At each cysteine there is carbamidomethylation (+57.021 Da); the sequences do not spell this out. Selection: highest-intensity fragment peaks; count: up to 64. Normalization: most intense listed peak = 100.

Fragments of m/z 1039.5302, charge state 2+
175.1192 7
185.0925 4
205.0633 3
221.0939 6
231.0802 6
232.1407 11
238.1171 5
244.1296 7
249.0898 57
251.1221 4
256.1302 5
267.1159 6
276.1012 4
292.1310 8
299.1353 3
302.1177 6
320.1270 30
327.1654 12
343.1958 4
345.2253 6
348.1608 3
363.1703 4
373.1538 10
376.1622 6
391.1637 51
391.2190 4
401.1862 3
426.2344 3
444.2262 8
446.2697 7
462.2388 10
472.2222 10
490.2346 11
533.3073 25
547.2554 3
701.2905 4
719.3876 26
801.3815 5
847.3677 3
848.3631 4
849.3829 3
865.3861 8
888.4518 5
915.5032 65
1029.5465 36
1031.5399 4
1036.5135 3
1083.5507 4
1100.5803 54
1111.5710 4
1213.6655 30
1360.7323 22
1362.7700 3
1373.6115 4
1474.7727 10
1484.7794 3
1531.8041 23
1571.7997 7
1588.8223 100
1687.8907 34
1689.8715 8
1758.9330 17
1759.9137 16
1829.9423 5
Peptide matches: {"M(ox)TAAVGGNFIANPVWSTLGR": "secure, 99%"}
Modified residues: oxidation on M1
Mass error: +2.1 ppm
Matched intensity: 88%
Bond coverage: 17 of 19
From protein: Cholesterol oxidase (ASPBRDRAFT_204420, A0A1L9URA2)
Taxon: Aspergillus brasiliensis
Order not shown by the fragments: M1-T2, P13-V14
Marked peaks:
- 1588.8223: y15
- 915.5032: y8
- 249.0898: b2
- 1100.5803: y10
- 391.1637: b4
- 1029.5465: y9
- 1687.8907: y16
- 1213.6655: y11
- 320.1270: b3
- 719.3876: y6
- 533.3073: y5
- 1531.8041: y14
- 1360.7323: y12
- 1758.9330: y17
- 327.1654: b4-CH4SO
- 232.1407: y2
- 490.2346: b5
- 1474.7727: y13
- 462.2388: a5
- 373.1538: b4-H2O
- 472.2222: b5-H2O
- 865.3861: b9
- 292.1310: a3
- 1571.7997: y15-NH3
- 446.2697: y4
- 244.1296: int. TAA
- 175.1192: y1
- 231.0802: b2-H2O
- 345.2253: y3
- 221.0939: a2
- 302.1177: b3-H2O
- 376.1622: int. GGNF
- 1829.9423: y18
- 256.1302: b3-CH4SO
- 848.3631: b9-NH3
- 185.0925: b2-CH4SO
- 343.1958: int. TAAV
- 1083.5507: y10-NH3
- 363.1703: a4
- 701.2905: b8-NH3
- 847.3677: b9-H2O
- 547.2554: b6
- 426.2344: b5-CH4SO

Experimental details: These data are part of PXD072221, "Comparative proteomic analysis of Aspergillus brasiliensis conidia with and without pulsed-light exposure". Taxonomy: Aspergillus brasiliensis CBS 101740. Shotgun proteomics compared Aspergillus brasiliensis conidia exposed to a high-fluence pulsed-light treatment (xenon lamp) with untreated conidia, to assess molecular alterations such as oxidative damage. Four biological replicates per condition, label-free. Sample details: strain: CBS 101740; material: conidia; treatment: untreated control; dose: 0 J/cm2. Proteins were digested with trypsin. Recorded on Q Exactive HF.